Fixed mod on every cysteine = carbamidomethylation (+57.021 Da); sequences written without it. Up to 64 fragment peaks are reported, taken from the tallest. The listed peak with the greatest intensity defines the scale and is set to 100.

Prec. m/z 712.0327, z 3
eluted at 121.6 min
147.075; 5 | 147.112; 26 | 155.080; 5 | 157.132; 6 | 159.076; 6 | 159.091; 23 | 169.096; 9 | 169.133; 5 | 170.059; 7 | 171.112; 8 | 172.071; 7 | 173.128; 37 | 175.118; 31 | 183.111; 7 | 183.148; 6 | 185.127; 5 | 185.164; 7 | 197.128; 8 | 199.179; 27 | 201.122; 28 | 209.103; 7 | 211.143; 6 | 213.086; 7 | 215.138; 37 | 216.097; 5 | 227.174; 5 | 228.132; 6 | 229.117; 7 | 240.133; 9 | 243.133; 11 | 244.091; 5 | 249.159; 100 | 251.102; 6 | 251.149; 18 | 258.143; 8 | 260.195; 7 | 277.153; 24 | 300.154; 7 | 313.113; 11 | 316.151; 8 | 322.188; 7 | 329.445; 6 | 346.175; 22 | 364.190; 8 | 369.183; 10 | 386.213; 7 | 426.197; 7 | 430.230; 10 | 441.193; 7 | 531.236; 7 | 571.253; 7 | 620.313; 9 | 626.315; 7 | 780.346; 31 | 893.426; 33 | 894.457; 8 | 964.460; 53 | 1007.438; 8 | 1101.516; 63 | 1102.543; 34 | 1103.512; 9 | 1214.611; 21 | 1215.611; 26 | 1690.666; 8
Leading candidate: LYSLDAGSIIHALCFSPNR - 0.99
Theoretical neutral mass: 2133.0677 Da
Error: +4.0 ppm
Cleavages seen: 10 of 18
Neutral mass: 2133.076 Da
Order not fixed by the main ion series: L1-Y2, L4-I9, F15-S16, P17-N18
Assignments: 175.118 y1 | 386.213 y3 | 620.313 y5 | 780.346 y6 | 893.426 y7 | 964.460 y8 | 1101.516 y9 | 1214.611 y10 | 277.153 b2 | 364.190 b3 | 369.183 y3-NH3 | 346.175 b3-H2O | 249.159 a2 | 157.132 int AL-CO | 173.128 int SL-CO | 183.111 int SL-H2O | 185.127 int AL | 199.179 int II-CO | 201.122 int SL | 209.103 int HA | 216.097 int AGS | 227.174 int II | 229.117 int LD | 240.133 int GSI-H2O | 244.091 int DAG | 251.102 int YS | 251.149 int IH | 258.143 int GSI | 300.154 int LDA | 316.151 int SLD | 322.188 int IHA | 1215.611 y10 isotope

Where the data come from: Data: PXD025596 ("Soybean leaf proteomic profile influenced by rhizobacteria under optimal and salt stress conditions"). Taxon: Glycine max. Recorded for this sample: material: leaf; setting: growth chamber, vermiculite; time: 28 days after planting. The enzyme used for digestion was trypsin. Recorded on Q Exactive HF.